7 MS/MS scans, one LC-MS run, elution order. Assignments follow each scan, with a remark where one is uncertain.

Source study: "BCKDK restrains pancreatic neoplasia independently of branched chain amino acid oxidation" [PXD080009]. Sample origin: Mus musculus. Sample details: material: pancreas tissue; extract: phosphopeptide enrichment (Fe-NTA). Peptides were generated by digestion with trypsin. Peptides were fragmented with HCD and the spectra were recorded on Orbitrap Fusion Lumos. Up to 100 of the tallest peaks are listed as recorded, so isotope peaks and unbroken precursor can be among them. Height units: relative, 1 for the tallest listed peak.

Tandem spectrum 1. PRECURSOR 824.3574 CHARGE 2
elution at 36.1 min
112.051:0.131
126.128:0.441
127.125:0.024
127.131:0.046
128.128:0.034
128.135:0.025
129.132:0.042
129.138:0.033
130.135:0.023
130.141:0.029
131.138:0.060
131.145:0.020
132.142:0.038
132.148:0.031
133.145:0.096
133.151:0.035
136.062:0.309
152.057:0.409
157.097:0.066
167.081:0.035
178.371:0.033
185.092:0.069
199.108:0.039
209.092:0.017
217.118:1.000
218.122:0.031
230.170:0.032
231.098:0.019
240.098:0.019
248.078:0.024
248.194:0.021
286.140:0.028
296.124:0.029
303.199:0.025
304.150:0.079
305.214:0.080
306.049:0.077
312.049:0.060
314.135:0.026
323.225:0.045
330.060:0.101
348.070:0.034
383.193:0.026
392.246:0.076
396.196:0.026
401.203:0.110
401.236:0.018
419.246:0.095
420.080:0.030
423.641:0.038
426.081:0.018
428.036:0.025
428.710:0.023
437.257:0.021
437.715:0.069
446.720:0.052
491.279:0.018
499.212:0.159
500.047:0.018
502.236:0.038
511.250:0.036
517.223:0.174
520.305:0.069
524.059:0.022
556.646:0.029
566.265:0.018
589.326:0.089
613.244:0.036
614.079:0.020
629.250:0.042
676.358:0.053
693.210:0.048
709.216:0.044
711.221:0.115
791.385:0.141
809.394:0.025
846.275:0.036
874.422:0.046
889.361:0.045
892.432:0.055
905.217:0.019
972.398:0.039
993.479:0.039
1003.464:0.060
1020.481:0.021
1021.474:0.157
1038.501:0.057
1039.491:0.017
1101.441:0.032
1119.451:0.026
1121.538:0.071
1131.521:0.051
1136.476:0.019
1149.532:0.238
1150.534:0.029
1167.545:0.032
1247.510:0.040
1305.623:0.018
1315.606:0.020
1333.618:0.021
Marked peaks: y2+ +PT 217.118; y3+ +S 304.150; y4+ +P 401.203; b1+ +(tmtpro)-S 392.246; b2+ +Q 520.305; b5+ +S(ph)SD 889.361; b7+ +TE 1119.451; b8+ +Q 1247.510; y2-H2O+ 199.108; y3-H2O+ 286.140; y4-H2O+ 383.193; y5-H2O+ 511.250; b3-H3PO4+ 589.326; b4-H3PO4+ 676.358; b5-H3PO4+ 791.385; b6-H3PO4+ 892.432; b6-H2O+ 972.398; b7-H3PO4+ 1021.474; b7-H2O+ 1101.441; b8-H3PO4+ 1149.532; b10-H3PO4+ 1333.618; whole tag 305.214; tag reporter 126.128; tag reporter 127.125; tag reporter 127.131; tag reporter 128.128; tag reporter 128.135; tag reporter 129.132; tag reporter 129.138; tag reporter 130.135; tag reporter 130.141; tag reporter 131.138; tag reporter 131.145; tag reporter 132.142; tag reporter 132.148; tag reporter 133.145; tag reporter 133.151; y2+ M+1 218.122; b8-H3PO4+ M+1 1150.534
Candidate peptides:
1. (tmtpro)-SQS(ph)SDTEQPSPT 75%
2. (tmtpro)-SQSS(ph)DTEQPSPT 25%

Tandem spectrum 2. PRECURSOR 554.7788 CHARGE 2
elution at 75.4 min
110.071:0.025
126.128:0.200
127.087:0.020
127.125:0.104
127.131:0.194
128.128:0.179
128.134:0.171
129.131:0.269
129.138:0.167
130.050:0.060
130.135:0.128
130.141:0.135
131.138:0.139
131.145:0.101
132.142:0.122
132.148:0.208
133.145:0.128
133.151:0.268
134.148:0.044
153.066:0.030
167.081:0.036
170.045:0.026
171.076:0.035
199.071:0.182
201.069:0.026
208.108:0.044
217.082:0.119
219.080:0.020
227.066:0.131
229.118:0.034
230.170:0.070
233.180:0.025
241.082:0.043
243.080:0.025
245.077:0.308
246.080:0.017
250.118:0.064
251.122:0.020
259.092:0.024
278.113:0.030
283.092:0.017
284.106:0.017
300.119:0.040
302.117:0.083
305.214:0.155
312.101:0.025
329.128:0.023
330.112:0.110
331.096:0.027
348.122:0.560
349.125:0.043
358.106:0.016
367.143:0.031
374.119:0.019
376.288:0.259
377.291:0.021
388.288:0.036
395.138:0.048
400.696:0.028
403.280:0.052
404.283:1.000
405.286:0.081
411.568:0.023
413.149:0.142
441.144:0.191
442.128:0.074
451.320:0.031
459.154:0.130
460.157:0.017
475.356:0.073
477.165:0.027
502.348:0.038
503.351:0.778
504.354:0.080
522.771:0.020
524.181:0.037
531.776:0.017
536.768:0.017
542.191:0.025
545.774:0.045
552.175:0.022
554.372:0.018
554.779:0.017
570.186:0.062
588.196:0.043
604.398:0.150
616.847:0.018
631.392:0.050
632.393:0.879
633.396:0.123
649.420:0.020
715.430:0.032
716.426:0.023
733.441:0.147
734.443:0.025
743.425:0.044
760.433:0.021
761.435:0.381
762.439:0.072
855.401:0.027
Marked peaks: y2+ +S(-h2o)E 217.082; y3+ +M 348.122; y4+ +E 477.165; b1+ +(tmtpro)-V 404.283; b2+ +V 503.351; b3+ +E 632.393; b4+ +E 761.435; y1-H2O+ 130.050; y2-H2O+ 199.071; y3-H2O+ 330.112; y4-H2O+ 459.154; y5-H2O+ 588.196; b4-H2O+ 743.425; a1+ 376.288; a2+ 475.356; a3+ 604.398; a4+ 733.441; prec-H2O++ 545.774; prec++ 554.779; int MS(-h2o) 201.069; int VE 229.118; int EE-H2O 241.082; int EE 259.092; whole tag 305.214; tag reporter 126.128; tag reporter 127.125; tag reporter 127.131; tag reporter 128.128; tag reporter 128.134; tag reporter 129.131; tag reporter 129.138; tag reporter 130.135; tag reporter 130.141; tag reporter 131.138; tag reporter 131.145; tag reporter 132.142; tag reporter 132.148; tag reporter 133.145; tag reporter 133.151; tag reporter 134.148; y3+ M+1 349.125; a1+ M+1 377.291; b1+ M+1 405.286; y4-H2O+ M+1 460.157; b2+ M+1 504.354; b3+ M+1 633.396; a4+ M+1 734.443; b4+ M+1 762.439
Candidate peptides:
1. (tmtpro)-VVEEMS(-h2o)E 80%
2. (tmtpro)-VVEEMSE(-h2o) 10%

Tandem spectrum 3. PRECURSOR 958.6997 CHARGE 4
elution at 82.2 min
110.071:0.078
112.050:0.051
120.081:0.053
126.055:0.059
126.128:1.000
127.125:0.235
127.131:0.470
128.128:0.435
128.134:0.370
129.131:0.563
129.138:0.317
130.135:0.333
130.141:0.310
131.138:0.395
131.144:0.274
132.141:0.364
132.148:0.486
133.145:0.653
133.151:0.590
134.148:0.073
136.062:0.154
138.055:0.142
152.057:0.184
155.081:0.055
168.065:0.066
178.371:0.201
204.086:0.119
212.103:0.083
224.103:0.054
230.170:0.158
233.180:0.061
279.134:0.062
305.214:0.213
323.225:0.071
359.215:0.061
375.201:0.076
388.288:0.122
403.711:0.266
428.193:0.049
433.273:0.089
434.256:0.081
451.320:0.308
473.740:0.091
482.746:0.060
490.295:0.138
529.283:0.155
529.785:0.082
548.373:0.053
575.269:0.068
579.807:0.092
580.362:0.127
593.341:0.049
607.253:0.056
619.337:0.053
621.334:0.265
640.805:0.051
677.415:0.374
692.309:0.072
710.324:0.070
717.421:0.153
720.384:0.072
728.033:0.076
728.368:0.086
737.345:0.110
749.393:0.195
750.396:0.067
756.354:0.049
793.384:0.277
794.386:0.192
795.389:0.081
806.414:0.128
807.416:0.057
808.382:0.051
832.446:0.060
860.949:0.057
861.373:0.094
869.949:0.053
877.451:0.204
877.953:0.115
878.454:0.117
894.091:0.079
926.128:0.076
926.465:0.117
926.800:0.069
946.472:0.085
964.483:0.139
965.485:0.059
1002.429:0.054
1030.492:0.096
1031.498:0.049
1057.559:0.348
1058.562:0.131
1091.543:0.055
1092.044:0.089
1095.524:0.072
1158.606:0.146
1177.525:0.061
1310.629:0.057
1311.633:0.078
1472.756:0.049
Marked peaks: y1+ +K(tmtpro) 451.320; y2+ +E 580.362; y3+ +H 717.421; y3++ 359.215; y4+ +D 832.446; y6+ +PQ 1057.559; y6++ 529.283; y7+ +T 1158.606; y7++ 579.807; y10+ +SQV 1472.756; b2+ +(tmtpro)-GA 433.273; b3+ +G 490.295; b4+ +M 621.334; b5+ +Q 749.393; b6+ +G 806.414; b7+ +A 877.451; b8+ +S 964.483; b9+ +M 1095.524; y18-H3PO4++ 1091.543; b8-H2O+ 946.472; a4+ 593.341; int PGG 212.103; imm. H 110.071; imm. F 120.081; whole tag 305.214; tag reporter 126.128; tag reporter 127.125; tag reporter 127.131; tag reporter 128.128; tag reporter 128.134; tag reporter 129.131; tag reporter 129.138; tag reporter 130.135; tag reporter 130.141; tag reporter 131.138; tag reporter 131.144; tag reporter 132.141; tag reporter 132.148; tag reporter 133.145; tag reporter 133.151; tag reporter 134.148; y6++ M+1 529.785; b5+ M+1 750.396; b6+ M+1 807.416; b7+ M+1 878.454; b8+ M+1 965.485; y6+ M+1 1058.562; y18-H3PO4++ M+1 1092.044
Candidate peptides:
1. (tmtpro)-GAGMQGASMQGGSQPGGFS(ph)PGQSQVTPQDHEK(tmtpro) 85%
2. (tmtpro)-GAGMQGASMQGGSQPGGFSPGQS(ph)QVTPQDHEK(tmtpro) 5%
3. (tmtpro)-GAGMQGASMQGGS(ph)QPGGFSPGQSQVTPQDHEK(tmtpro) 5%
Cleavage: one end was not made by the enzyme

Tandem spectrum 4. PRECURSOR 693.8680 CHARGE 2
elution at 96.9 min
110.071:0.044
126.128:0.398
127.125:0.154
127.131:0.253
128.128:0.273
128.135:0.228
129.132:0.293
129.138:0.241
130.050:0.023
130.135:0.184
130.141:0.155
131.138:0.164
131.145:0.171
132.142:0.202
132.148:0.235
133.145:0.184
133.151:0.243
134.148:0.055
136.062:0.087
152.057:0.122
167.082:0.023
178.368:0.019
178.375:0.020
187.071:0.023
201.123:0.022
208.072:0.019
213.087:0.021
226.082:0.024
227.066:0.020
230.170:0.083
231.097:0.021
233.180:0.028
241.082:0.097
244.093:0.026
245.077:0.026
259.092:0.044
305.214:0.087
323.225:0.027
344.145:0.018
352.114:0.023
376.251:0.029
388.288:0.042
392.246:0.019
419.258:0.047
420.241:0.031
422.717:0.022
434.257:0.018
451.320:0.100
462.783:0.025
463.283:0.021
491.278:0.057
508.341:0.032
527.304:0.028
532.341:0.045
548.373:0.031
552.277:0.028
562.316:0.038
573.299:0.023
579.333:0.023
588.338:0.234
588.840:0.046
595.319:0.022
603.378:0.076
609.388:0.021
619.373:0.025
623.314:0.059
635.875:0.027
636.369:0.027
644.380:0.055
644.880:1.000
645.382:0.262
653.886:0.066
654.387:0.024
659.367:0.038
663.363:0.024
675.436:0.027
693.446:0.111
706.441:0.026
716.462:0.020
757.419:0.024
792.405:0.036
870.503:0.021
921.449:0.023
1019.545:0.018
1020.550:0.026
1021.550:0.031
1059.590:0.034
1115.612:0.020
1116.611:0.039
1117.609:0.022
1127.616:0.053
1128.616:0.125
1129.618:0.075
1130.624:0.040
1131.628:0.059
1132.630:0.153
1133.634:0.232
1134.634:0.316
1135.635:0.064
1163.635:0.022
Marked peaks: b1+ +(tmtpro)-N 419.258; b2+ +L 532.341; b3+ +A 603.378; b4+ +L 716.462; y2-H2O+ 201.123; y5-H3PO4+ 573.299; y7-H3PO4+ 757.419; y8-H3PO4+ 870.503; b6-H2O+ 1021.550; b8-H3PO4++ 579.333; prec-H3PO4++ 644.880; whole tag 305.214; tag reporter 126.128; tag reporter 127.125; tag reporter 127.131; tag reporter 128.128; tag reporter 128.135; tag reporter 129.132; tag reporter 129.138; tag reporter 130.135; tag reporter 130.141; tag reporter 131.138; tag reporter 131.145; tag reporter 132.142; tag reporter 132.148; tag reporter 133.145; tag reporter 133.151; tag reporter 134.148; prec-H3PO4++ M+1 645.382
Candidate peptides:
1. (tmtpro)-NLALS(ph)RESL 90%
Cleavage: one end was not made by the enzyme

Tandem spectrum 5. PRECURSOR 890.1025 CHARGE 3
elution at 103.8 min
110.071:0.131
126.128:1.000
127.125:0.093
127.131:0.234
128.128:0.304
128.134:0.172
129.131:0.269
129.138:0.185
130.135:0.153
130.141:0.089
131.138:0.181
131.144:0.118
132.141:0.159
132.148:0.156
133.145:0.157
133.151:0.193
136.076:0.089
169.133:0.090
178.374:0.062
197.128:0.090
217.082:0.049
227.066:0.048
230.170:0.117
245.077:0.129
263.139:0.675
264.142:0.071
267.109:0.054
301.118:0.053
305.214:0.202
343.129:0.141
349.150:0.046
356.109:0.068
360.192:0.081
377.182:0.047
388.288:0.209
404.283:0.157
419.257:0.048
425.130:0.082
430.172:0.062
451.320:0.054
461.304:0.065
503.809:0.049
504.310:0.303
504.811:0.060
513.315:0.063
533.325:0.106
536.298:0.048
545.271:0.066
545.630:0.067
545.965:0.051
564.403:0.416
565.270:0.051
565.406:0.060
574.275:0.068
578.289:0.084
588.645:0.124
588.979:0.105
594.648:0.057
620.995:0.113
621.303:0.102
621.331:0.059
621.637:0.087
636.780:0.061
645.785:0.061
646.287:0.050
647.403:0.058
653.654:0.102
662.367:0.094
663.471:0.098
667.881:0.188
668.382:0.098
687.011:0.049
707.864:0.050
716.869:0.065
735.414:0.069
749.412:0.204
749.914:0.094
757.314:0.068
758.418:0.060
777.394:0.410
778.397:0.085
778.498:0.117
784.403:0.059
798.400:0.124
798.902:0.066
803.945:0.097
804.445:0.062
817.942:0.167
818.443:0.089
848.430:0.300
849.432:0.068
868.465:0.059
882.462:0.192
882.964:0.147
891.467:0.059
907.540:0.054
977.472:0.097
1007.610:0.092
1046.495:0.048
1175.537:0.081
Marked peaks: y2+ +PF 263.139; y3+ +N 377.182; b1+ +(tmtpro)-N 419.257; b7++ 716.869; b8++ +Y 798.400; b4-H3PO4+ 1007.610; b4-H3PO4++ 504.310; b7-H3PO4++ 667.881; b7-H2O++ 707.864; b8-H3PO4++ 749.412; b9-H3PO4++ 817.942; b10-H3PO4++ 882.462; int YAN 349.150; int PVY 360.192; int EYH 430.172; int PVYAN 545.271; int PTEYHE 757.314; imm. H 110.071; imm. Y 136.076; whole tag 305.214; tag reporter 126.128; tag reporter 127.125; tag reporter 127.131; tag reporter 128.128; tag reporter 128.134; tag reporter 129.131; tag reporter 129.138; tag reporter 130.135; tag reporter 130.141; tag reporter 131.138; tag reporter 131.144; tag reporter 132.141; tag reporter 132.148; tag reporter 133.145; tag reporter 133.151; y2+ M+1 264.142; b4-H3PO4++ M+1 504.811; b7-H3PO4++ M+1 668.382; b8-H3PO4++ M+1 749.914; b8++ M+1 798.902; b9-H3PO4++ M+1 818.443; b10-H3PO4++ M+1 882.964
Candidate peptides:
1. (tmtpro)-NSK(tmtpro)S(ph)PTEYHEPVYANPF 95%
Cleavage: one end was not made by the enzyme

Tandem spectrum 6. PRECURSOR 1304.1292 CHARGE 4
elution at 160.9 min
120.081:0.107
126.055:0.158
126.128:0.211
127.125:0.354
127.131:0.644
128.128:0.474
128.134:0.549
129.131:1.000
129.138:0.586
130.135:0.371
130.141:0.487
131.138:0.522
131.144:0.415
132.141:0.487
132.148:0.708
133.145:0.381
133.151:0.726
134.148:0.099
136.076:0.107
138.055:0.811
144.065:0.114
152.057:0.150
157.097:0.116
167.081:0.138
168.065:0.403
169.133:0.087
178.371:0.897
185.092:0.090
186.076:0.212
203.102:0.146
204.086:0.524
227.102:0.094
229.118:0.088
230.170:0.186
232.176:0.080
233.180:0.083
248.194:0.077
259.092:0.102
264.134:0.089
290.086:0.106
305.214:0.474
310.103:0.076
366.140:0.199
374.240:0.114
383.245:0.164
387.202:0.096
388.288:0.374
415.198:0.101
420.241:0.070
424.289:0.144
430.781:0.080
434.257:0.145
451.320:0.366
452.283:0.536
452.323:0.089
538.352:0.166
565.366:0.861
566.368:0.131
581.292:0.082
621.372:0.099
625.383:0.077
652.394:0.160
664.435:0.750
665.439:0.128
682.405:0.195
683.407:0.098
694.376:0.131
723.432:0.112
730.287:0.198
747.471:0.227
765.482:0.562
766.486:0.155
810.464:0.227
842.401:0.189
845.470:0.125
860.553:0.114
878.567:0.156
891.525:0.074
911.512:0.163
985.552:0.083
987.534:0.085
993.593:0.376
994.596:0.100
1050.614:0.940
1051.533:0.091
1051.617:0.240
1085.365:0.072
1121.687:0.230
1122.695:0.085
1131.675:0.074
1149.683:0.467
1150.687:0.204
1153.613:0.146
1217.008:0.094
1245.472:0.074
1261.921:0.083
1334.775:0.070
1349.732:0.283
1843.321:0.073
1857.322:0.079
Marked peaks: y1+ +K(tmtpro) 451.320; y3+ +SN 652.394; y4+ +A 723.432; y5+ +S 810.464; y6+ +T 911.512; y8+ +NQ 1153.613; y10+ +PV 1349.732; y11++ +K(tmtpro) 891.525; y13++ +GM 985.552; b1+ +(tmtpro)-F 452.283; b2+ +I 565.366; b3+ +V 664.435; b4+ +T 765.482; b5+ +L 878.567; b6+ +D 993.593; b7+ +G 1050.614; b8+ +V 1149.683; b4-H2O+ 747.471; b5-H2O+ 860.553; b8-H2O+ 1131.675; a1+ 424.289; a8+ 1121.687; int GV 157.097; int LD 229.118; int EE 259.092; int PPGY 415.198; int GMK(tmtpro) 621.372; imm. F 120.081; imm. Y 136.076; whole tag 305.214; tag reporter 126.128; tag reporter 127.125; tag reporter 127.131; tag reporter 128.128; tag reporter 128.134; tag reporter 129.131; tag reporter 129.138; tag reporter 130.135; tag reporter 130.141; tag reporter 131.138; tag reporter 131.144; tag reporter 132.141; tag reporter 132.148; tag reporter 133.145; tag reporter 133.151; tag reporter 134.148; y1+ M+1 452.323; b2+ M+1 566.368; b3+ M+1 665.439; b4+ M+1 766.486; b6+ M+1 994.596; b7+ M+1 1051.617; a8+ M+1 1122.695; b8+ M+1 1150.687
Candidate peptides:
1. (tmtpro)-FIVTLDGVPS(ph)PPGYMSDQEEEMC(cam)FEGMK(tmtpro)PVNQTSASNK(tmtpro) picked at isotope +1 70%
2. (tmtpro)-FIVTLDGVPSPPGYMS(ph)DQEEEMC(cam)FEGMK(tmtpro)PVNQTSASNK(tmtpro) picked at isotope +1 15%

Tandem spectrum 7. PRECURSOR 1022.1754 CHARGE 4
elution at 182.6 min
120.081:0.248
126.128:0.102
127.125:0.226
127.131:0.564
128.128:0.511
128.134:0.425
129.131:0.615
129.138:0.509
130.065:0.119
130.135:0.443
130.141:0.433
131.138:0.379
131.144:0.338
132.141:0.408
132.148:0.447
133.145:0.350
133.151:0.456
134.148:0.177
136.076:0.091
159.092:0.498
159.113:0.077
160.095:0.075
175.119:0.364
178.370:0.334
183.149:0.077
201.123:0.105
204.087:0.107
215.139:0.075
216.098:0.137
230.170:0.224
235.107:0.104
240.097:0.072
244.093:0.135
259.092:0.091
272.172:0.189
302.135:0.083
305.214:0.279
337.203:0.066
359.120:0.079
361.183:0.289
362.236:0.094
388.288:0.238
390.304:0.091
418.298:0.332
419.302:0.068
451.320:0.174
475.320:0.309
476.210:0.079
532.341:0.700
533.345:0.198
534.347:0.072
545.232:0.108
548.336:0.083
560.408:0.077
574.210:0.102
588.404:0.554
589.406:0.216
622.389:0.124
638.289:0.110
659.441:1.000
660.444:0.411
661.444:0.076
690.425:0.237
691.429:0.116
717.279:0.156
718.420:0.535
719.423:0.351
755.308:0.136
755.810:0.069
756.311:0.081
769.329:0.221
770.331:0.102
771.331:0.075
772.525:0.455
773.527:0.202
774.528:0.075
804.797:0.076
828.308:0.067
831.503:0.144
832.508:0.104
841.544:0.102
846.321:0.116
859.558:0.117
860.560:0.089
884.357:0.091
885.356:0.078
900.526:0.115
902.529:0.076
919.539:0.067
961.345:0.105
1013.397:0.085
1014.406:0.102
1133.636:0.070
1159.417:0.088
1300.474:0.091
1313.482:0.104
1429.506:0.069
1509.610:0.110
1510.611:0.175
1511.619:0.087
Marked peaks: y1+ +R 175.119; y3+ +GE 361.183; y4+ +D 476.210; b1+ +(tmtpro)-G 362.236; b2+ +L 475.320; b3+ +L 588.404; b4+ +A 659.441; b5+ +L 772.525; b6+ +S 859.558; y5-H3PO4+ 545.232; y7-H3PO4+ 717.279; y8-H3PO4+ 846.321; y9-H3PO4+ 961.345; b6-H2O+ 841.544; a3+ 560.408; int QDD 359.120; imm. Y 136.076; whole tag 305.214; tag reporter 126.128; tag reporter 127.125; tag reporter 127.131; tag reporter 128.128; tag reporter 128.134; tag reporter 129.131; tag reporter 129.138; tag reporter 130.135; tag reporter 130.141; tag reporter 131.138; tag reporter 131.144; tag reporter 132.141; tag reporter 132.148; tag reporter 133.145; tag reporter 133.151; tag reporter 134.148; b3+ M+1 589.406; b4+ M+1 660.444; b4+ M+2 661.444; b5+ M+1 773.527; b5+ M+2 774.528; b6+ M+1 860.560
Candidate peptides:
1. (tmtpro)-GLLALSQQDDLMDLTSNYPLS(ph)AS(ph)EDEGDS(ph)DGER 25%
2. (tmtpro)-GLLALSQQDDLMDLTS(ph)NYPLS(ph)ASEDEGDS(ph)DGER 10%
3. (tmtpro)-GLLALSQQDDLMDLTS(ph)NYPLSAS(ph)EDEGDS(ph)DGER 10%
4. (tmtpro)-GLLALSQQDDLMDLTSNY(ph)PLSAS(ph)EDEGDS(ph)DGER 10%